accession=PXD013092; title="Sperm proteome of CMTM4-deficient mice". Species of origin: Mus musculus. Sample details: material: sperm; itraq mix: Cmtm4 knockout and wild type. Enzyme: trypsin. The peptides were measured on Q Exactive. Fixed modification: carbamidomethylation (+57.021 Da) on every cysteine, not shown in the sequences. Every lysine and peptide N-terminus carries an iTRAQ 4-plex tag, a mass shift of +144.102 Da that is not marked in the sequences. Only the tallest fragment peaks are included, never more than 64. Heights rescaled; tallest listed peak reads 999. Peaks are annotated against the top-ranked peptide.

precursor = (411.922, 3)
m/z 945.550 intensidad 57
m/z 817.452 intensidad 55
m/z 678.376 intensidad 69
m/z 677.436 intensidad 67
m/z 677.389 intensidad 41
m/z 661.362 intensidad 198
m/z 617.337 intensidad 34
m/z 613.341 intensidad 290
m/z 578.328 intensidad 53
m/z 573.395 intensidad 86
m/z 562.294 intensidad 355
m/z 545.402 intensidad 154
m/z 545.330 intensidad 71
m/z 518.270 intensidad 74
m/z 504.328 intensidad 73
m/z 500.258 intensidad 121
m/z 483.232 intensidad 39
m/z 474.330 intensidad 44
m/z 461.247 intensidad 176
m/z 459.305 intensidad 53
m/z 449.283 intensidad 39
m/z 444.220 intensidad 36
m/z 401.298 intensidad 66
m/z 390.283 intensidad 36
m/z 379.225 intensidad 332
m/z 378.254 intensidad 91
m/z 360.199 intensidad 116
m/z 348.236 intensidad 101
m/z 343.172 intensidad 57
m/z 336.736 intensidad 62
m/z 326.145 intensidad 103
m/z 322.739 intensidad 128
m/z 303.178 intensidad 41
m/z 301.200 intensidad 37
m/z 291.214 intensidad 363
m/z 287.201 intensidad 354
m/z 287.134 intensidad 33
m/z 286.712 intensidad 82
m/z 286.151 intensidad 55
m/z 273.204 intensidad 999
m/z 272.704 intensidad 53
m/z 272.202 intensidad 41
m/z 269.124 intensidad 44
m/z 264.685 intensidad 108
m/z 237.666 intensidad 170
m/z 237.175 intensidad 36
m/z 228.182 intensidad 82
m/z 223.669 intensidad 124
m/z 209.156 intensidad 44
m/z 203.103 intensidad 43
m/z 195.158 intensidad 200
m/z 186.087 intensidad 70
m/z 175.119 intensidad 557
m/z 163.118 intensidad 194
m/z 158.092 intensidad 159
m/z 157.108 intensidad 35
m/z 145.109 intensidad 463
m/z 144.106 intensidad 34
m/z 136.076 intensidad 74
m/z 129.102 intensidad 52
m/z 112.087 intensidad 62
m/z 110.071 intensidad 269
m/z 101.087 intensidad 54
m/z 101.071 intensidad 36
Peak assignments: 175.12 [y1] | 303.18 [y2] | 360.20 [y3] | 461.25 [y4] | 562.29 [y5] | 661.36 [y6] | 817.45 [y8] | 209.16 [b1^2] | 474.33 [b2] | 237.67 [b2^2] | 573.40 [b3] | 287.20 [b3^2] | 336.74 [b4^2] | 157.11 [y1-18] | 158.09 [y1-17] | 286.15 [y2-17] | 343.17 [y3-17] | 444.22 [y4-17] | 378.25 [b5-18^2] | 545.40 [a3] | 269.12 [internal TGQ-18] | 287.13 [internal TGQ] | 101.07 [Q immonium] | 112.09 [R-17 immonium] | 145.11 [whole tag]
Proposed sequence: KGVVTTGQR (99%)
Chemical formula: C47[13C]6H96N16[15N]2O15
Theoretical neutral mass: 1232.7445 Da
Intensity explained: 42%
Backbone bonds with an ion: 8 of 8
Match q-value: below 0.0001
Protein: Prostaglandin F2 receptor negative regulator (Ptgfrn, Q9WV91)
Protein's organism: Mus musculus
Neutral mass: 1232.744 Da